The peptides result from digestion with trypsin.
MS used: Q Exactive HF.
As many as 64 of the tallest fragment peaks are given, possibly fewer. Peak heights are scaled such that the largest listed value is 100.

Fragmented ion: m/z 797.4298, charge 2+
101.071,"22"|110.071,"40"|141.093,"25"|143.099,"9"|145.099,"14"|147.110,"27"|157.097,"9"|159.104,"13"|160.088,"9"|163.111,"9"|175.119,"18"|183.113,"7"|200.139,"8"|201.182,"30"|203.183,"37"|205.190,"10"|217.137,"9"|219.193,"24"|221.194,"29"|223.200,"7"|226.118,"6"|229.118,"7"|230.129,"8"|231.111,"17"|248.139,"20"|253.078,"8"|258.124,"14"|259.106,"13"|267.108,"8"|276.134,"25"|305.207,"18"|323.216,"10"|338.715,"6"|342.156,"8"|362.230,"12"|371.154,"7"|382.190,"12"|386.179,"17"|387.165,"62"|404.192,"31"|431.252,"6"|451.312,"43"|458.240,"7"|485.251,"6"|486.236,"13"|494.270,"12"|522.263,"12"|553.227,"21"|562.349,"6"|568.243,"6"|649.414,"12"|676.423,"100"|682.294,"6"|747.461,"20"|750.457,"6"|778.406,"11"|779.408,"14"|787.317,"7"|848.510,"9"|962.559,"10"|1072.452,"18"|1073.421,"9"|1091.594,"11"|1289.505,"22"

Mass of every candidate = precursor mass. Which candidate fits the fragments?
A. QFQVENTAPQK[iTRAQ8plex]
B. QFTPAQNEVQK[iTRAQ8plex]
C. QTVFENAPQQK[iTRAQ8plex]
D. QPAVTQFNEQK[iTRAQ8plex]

A.

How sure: 99%
Annotation: y1 +K[iTRAQ8plex] (451.312) | y3 +PQ (676.423) | y4 +A (747.461) | y5 +T (848.510) | y6 +N (962.559) | y7 +E (1091.594) | b2 +QF (276.134) | b3 +Q (404.192) | y2-17 (562.349) | b2-18 (258.124) | b2-17 (259.106) | b3-18 (386.179) | b3-17 (387.165) | b4-18 (485.251) | b4-17 (486.236) | a1 (101.071) | a2 (248.139) | internal PQ (226.118) | internal VE (229.118)